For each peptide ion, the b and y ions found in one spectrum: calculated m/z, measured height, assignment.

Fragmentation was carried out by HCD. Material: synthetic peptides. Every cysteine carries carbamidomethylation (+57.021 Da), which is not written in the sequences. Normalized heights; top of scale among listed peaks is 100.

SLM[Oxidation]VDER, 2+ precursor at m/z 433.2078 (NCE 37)
175.119 (79.3) = y(1)
201.123 (23.9) = b(2)
304.162 (100.0) = y(2)
333.150 (0.9) = y(5)^2
348.159 (5.5) = b(3)
419.188 (35.1) = y(3)
447.227 (1.3) = b(4)
518.257 (58.9) = y(4)
665.292 (27.3) = y(5)

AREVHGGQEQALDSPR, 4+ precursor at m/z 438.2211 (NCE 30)
175.119 (9.5) = y(1)
272.172 (10.6) = y(2)
294.161 (1.7) = y(5)^2
297.161 (2.6) = b(5)^2
325.672 (1.7) = b(6)^2
354.183 (9.5) = b(7)^2
359.204 (53.9) = y(3)
418.212 (51.2) = b(8)^2
474.231 (100.0) = y(4)
482.733 (76.5) = b(9)^2
546.763 (71.2) = b(10)^2
560.280 (5.1) = y(15)^3
582.281 (25.1) = b(11)^2
587.315 (42.7) = y(5)
593.315 (20.3) = b(5)
650.337 (2.4) = b(6)
658.352 (22.6) = y(6)
697.345 (2.6) = y(13)^2
707.358 (5.2) = b(7)
835.417 (1.8) = b(8)
964.460 (2.0) = b(9)

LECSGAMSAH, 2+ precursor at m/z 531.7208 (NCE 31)
156.077 (56.1) = y(1)
227.114 (20.0) = y(2)
243.134 (70.9) = b(2)
314.146 (36.9) = y(3)
330.642 (1.9) = y(7)^2
403.165 (14.6) = b(3)
410.657 (35.8) = y(8)^2
445.186 (30.4) = y(4)
475.179 (2.7) = y(9)^2
516.224 (12.6) = y(5)
573.245 (59.5) = y(6)
660.277 (75.0) = y(7)
820.308 (100.0) = y(8)
949.350 (18.3) = y(9)

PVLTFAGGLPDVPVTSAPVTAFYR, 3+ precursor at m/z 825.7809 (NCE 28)
175.119 (6.8) = y(1)
197.128 (24.9) = b(2)
310.213 (3.8) = b(3)
411.260 (4.2) = b(4)
427.232 (13.9) = y(7)^2
629.366 (7.8) = b(6)
654.851 (25.0) = y(12)^2
657.336 (9.6) = y(5)
743.409 (10.7) = b(8)
810.425 (5.4) = y(15)^2
853.457 (100.0) = y(7)
856.493 (41.5) = b(9)
924.494 (18.7) = y(8)
1011.526 (18.5) = y(9)
1033.041 (4.7) = y(20)^2
1068.572 (19.5) = b(11)
1112.573 (28.7) = y(10)
1167.641 (36.3) = b(12)
1211.642 (8.4) = y(11)
1308.695 (25.5) = y(12)

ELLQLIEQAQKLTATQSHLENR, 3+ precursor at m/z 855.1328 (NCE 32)
175.119 (59.4) = y(1)
243.134 (100.0) = b(2)
289.162 (31.3) = y(2)
356.218 (26.4) = b(3)
418.204 (18.1) = y(3)
484.277 (37.2) = b(4)
528.265 (13.6) = y(9)^2
531.289 (32.7) = y(4)
597.361 (21.7) = b(5)
668.347 (30.3) = y(5)
699.378 (20.0) = y(12)^2
755.379 (67.9) = y(6)
798.926 (27.4) = y(14)^2
883.438 (20.8) = y(7)
927.477 (29.7) = y(16)^2
984.019 (50.9) = y(17)^2
1040.561 (51.5) = y(18)^2
1055.523 (39.2) = y(9)
1104.590 (30.7) = y(19)^2
1156.571 (79.5) = y(10)
1269.655 (61.9) = y(11)
1397.750 (24.4) = y(12)

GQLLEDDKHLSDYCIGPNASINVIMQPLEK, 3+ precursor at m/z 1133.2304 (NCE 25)
147.113 (8.1) = y(1)
186.087 (43.9) = b(2)
276.155 (11.7) = y(2)
299.171 (46.7) = b(3)
412.255 (6.3) = b(4)
486.292 (100.0) = y(4)
614.351 (19.3) = y(5)
745.391 (38.6) = y(6)
777.421 (21.1) = y(14)^2
805.932 (15.7) = y(15)^2
837.875 (21.1) = b(14)^2
858.475 (29.2) = y(7)
862.474 (9.1) = y(16)^2
894.417 (19.7) = b(15)^2
899.447 (9.5) = b(8)
922.928 (16.0) = b(16)^2
957.544 (13.8) = y(8)
1063.994 (15.7) = b(19)^2
1071.587 (41.6) = y(9)
1107.510 (13.6) = b(20)^2
1125.051 (34.9) = y(20)^2
1149.590 (14.6) = b(10)
1184.671 (14.1) = y(10)
1270.608 (11.6) = b(23)^2
1271.703 (34.8) = y(11)
1342.740 (13.8) = y(12)
1493.718 (7.6) = y(26)^2
1514.712 (9.0) = b(13)
1553.836 (19.5) = y(14)
1610.857 (27.4) = y(15)
1787.827 (11.2) = b(15)
1844.848 (10.1) = b(16)

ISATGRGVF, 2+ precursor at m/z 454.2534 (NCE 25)
166.086 (15.5) = y(1)
201.123 (29.9) = b(2)
265.155 (0.4) = y(2)
272.160 (1.4) = b(3)
318.677 (1.3) = y(6)^2
322.176 (0.6) = y(3)
322.180 (0.6) = b(7)^2
354.195 (3.8) = y(7)^2
371.714 (2.0) = b(8)^2
373.208 (1.6) = b(4)
397.711 (1.6) = y(8)^2
478.277 (0.8) = y(4)
535.299 (14.6) = y(5)
586.331 (1.1) = b(6)
636.346 (30.4) = y(6)
643.352 (1.5) = b(7)
707.383 (87.3) = y(7)
742.421 (12.4) = b(8)
794.416 (100.0) = y(8)

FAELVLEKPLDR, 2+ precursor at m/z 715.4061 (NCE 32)
175.119 (25.1) = y(1)
219.113 (44.2) = b(2)
290.146 (2.3) = y(2)
348.155 (69.1) = b(3)
379.214 (0.7) = y(6)^2
403.230 (1.1) = y(3)
435.756 (7.1) = y(7)^2
461.239 (34.1) = b(4)
485.290 (11.7) = y(8)^2
500.283 (42.6) = y(4)
541.832 (14.2) = y(9)^2
560.308 (12.3) = b(5)
606.353 (14.2) = y(10)^2
628.378 (43.3) = y(5)
641.872 (10.7) = y(11)^2
673.392 (3.4) = b(6)
757.420 (49.1) = y(6)
802.435 (2.0) = b(7)
870.504 (100.0) = y(7)
969.573 (57.9) = y(8)
1082.657 (20.1) = y(9)
1211.699 (10.4) = y(10)
1255.693 (2.3) = b(11)
1282.737 (2.1) = y(11)

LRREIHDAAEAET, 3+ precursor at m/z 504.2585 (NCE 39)
120.066 (45.8) = y(1)
213.650 (0.4) = b(3)^2
249.108 (0.7) = y(2)
270.192 (1.1) = b(2)
278.172 (1.8) = b(4)^2
334.714 (0.7) = b(5)^2
403.243 (11.1) = b(6)^2
426.294 (4.0) = b(3)
460.757 (100.0) = b(7)^2
496.275 (27.4) = b(8)^2
531.794 (31.4) = b(9)^2
555.336 (0.8) = b(4)
596.315 (75.0) = b(10)^2
631.834 (13.4) = b(11)^2
668.420 (0.9) = b(5)
696.355 (5.3) = b(12)^2
805.479 (0.4) = b(6)
920.506 (0.5) = b(7)
1062.580 (0.4) = b(9)

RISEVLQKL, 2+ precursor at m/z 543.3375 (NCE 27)
132.102 (2.4) = y(1)
260.197 (35.0) = y(2)
270.192 (0.7) = b(2)
293.171 (0.8) = b(5)^2
349.713 (5.2) = b(6)^2
357.224 (0.6) = b(3)
388.255 (5.1) = y(3)
477.790 (4.4) = b(8)^2
486.267 (7.5) = b(4)
501.340 (3.8) = y(4)
585.336 (30.6) = b(5)
600.408 (3.2) = y(5)
698.420 (53.8) = b(6)
816.483 (0.5) = y(7)
826.478 (100.0) = b(7)
929.567 (0.8) = y(8)
954.573 (3.8) = b(8)

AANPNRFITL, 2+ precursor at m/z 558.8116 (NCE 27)
132.102 (13.5) = y(1)
143.081 (19.6) = b(2)
233.150 (64.9) = y(2)
257.124 (18.4) = b(3)
312.664 (1.2) = b(6)^2
346.234 (1.0) = y(3)
386.198 (7.4) = b(7)^2
430.753 (28.6) = y(7)^2
442.741 (3.9) = b(8)^2
487.775 (9.7) = y(8)^2
493.264 (7.8) = b(9)^2
624.321 (6.0) = b(6)
649.403 (2.4) = y(5)
763.446 (5.1) = y(6)
771.390 (17.5) = b(7)
860.499 (100.0) = y(7)
884.474 (63.1) = b(8)
974.542 (18.8) = y(8)
985.521 (16.1) = b(9)
1045.579 (1.3) = y(9)

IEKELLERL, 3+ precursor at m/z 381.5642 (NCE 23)
132.102 (28.6) = y(1)
265.668 (8.9) = y(4)^2
417.246 (37.5) = y(3)
450.779 (29.1) = y(7)^2
506.295 (75.6) = b(8)^2
515.301 (100.0) = y(8)^2
530.330 (29.3) = y(4)
613.356 (8.5) = b(5)
643.414 (9.1) = y(5)
772.456 (30.8) = y(6)

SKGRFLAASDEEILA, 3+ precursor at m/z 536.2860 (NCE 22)
203.139 (18.2) = y(2)
216.134 (0.2) = b(2)
316.223 (0.4) = y(3)
416.245 (0.1) = b(8)^2
429.257 (0.1) = b(4)
459.761 (0.2) = b(9)^2
517.275 (1.0) = b(10)^2
576.325 (0.1) = b(5)
581.796 (3.4) = b(11)^2
646.318 (58.8) = b(12)^2
667.851 (0.2) = y(12)^2
702.859 (100.0) = b(13)^2
759.402 (7.5) = b(14)^2
760.409 (1.4) = y(14)^2
831.484 (0.4) = b(8)
918.516 (0.1) = b(9)
1033.542 (0.1) = b(10)
1162.585 (0.1) = b(11)
1291.628 (1.1) = b(12)